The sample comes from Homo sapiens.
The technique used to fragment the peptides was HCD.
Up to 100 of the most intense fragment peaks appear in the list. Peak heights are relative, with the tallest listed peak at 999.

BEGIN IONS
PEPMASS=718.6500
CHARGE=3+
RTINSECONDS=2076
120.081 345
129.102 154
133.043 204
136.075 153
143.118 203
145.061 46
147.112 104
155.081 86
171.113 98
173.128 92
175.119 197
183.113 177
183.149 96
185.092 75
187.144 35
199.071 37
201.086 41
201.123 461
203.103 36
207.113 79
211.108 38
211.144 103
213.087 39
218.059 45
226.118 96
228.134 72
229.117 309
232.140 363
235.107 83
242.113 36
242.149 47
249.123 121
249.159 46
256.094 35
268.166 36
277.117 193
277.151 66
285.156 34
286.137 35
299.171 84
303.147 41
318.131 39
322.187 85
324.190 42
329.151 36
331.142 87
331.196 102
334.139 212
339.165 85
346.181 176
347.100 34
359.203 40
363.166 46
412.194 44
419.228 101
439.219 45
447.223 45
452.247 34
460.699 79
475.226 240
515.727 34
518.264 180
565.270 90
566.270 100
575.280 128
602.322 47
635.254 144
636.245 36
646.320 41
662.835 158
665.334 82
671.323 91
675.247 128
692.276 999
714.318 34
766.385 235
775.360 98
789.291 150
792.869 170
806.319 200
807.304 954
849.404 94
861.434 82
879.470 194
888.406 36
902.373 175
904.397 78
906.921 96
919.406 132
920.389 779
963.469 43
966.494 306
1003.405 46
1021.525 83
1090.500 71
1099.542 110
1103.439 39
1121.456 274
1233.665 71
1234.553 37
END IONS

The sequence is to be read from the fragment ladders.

Converting the precursor at m/z 718.6500 (3+) to neutral mass gives 2152.928 Da.

The y series is read from the C-terminus and starts from water plus a proton (19.018):
y1 175.119: +156.101 = R
y2 232.140: +57.021 = G
y3 346.181: +114.041 = N
y4 475.226: +129.045 = E
y5 635.254: +160.028 = C(+57.02)
y6 692.276: +57.022 = G
y7 807.304: +115.028 = perhaps D
y8 920.389: +113.085 = L/I
y10 1090.500: +170.111 = a gap that fits A + V, or G + L/I (order open)
Final y -> MH+: 1063.44 = an unassigned stretch

b fragments, read from the N-terminus, starting with one proton (1.007):
b2 277.117: +276.110 = a gap that fits E + F (order open)
b3 334.139: +57.022 = G
b4 447.223: +113.084 = L/I
b5 575.280: +128.057 = Q
b6 646.320: +71.040 = A
b7 775.360: +129.040 = E
b8 904.397: +129.037 = E
b10 1121.456: +217.059 = a gap that fits C(+57.02) + G (order open)
b11 1234.553: +113.097 = L/I

Between the cleavages of b 904.397 and y 1090.500, by the precursor mass: 160.05 = C(+57.02)
Between the cleavages of b 1121.456 and y 1090.500, by the precursor mass: 57.01 = G

Putting the steps together: [276.110 Da]GLQAEEC(cam)GLL[115.028 Da]GC(cam)ENGR. This is not a full sequence. L = Leu or Ile.

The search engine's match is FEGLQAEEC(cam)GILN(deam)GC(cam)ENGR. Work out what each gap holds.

276.110 = FE (calculated 276.111)
115.028 = N(deam) (calculated 115.027)
Peptide mass: 2152.915 Da (calculated).

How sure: 90%
Peak labels: 175.119 [y1] | 232.140 [y2] | 346.181 [y3] | 475.226 [y4] | 635.254 [y5] | 318.131 [y5++] | 692.276 [y6] | 807.304 [y7] | 920.389 [y8] | 460.699 [y8++] | 1090.500 [y10] | 277.117 [b2] | 334.139 [b3] | 447.223 [b4] | 575.280 [b5] | 646.320 [b6] | 775.360 [b7] | 904.397 [b8] | 1121.456 [b10] | 1234.553 [b11] | 675.247 [y6-NH3] | 789.291 [y7-H2O] | 902.373 [y8-H2O] | 1103.439 [b10-H2O] | 249.123 [a2] | 419.228 [a4] | 143.118 [internal GL-CO] | 171.113 [internal GL] | 201.086 [internal AE] | 201.123 [internal LN(deam)-CO] | 218.059 [internal C(cam)G] | 229.117 [internal LN(deam)] | 242.149 [internal LQ] | 286.137 [internal LN(deam)G] | 299.171 [internal GLQ] | 331.142 [internal C(cam)GI] | 347.100 [internal EC(cam)G] | 120.081 [immonium F] | 133.043 [immonium C(cam)]